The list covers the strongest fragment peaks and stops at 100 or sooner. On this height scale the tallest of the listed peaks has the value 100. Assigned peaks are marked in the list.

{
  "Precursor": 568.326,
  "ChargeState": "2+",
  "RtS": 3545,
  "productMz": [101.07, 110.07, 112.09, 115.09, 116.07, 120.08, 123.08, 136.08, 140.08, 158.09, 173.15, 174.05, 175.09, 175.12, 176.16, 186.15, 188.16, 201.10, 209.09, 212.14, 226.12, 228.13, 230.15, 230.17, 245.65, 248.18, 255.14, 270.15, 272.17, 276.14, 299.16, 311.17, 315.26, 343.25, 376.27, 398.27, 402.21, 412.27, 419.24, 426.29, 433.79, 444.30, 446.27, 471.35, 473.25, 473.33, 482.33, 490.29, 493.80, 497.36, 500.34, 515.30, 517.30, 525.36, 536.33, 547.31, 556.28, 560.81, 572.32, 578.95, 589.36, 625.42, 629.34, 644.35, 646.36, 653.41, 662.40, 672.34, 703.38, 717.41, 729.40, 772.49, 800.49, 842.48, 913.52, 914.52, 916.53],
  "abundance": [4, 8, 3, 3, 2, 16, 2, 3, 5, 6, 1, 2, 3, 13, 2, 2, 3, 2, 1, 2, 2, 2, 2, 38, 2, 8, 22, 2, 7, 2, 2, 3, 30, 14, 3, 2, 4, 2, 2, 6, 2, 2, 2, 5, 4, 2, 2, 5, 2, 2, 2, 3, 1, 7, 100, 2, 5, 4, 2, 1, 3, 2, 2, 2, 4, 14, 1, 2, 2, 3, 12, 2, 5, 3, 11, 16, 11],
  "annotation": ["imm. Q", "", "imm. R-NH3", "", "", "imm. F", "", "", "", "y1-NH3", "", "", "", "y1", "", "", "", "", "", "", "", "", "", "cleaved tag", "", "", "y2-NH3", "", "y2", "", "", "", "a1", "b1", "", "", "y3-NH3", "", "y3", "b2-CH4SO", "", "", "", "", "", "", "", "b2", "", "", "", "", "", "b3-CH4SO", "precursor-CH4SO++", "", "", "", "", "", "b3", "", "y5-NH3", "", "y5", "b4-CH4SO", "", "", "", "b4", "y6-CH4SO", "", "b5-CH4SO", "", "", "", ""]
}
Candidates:
  (tmt)-IM(ox)VQFPR (prob. 99%)
Elemental formula: C49[13C]4H87N12[15N]O12S; Monoisotopic mass: 1134.6422 Da; Intensity explained: 66%; Backbone bonds with an ion: 6 of 6; Species: Mus musculus

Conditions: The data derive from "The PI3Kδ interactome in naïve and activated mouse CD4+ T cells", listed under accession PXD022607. Derived from Mus musculus. Sample conditions: material: CD4+ T cell blasts; extract: streptavidin affinity purification; mixed: p110δ-AviTag vs control pull-down, unstimulated vs TCR-stimulated. The digestion used trypsin. MS instrument: Q Exactive Plus | fragmentation: HCD.